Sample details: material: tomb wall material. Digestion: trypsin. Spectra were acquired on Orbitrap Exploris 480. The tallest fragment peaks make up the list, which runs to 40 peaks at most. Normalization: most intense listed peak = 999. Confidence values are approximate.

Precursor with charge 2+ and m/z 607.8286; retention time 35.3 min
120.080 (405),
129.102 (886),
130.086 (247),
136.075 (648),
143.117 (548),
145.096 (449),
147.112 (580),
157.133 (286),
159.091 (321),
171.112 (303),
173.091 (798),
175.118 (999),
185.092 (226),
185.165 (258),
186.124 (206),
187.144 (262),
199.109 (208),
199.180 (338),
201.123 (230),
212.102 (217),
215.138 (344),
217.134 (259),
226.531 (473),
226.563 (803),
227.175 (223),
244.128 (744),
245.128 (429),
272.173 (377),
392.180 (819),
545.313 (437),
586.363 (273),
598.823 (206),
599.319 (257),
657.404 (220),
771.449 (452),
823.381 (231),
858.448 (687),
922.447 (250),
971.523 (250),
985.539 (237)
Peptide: QTDVNAALVAGR (0.90)
Elemental formula: C50H87N17O18
Monoisotopic mass: 1213.6415 Da
Intensity explained: 17%
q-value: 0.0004
Observed mass: 1213.643 Da
Ions assigned: 175.118 (y1) | 212.102 (b2-H2O) | 586.363 (y6) | 598.823 (prec-H2O²⁺) | 599.319 (prec-NH3²⁺) | 657.404 (y7) | 771.449 (y8) | 985.539 (y10)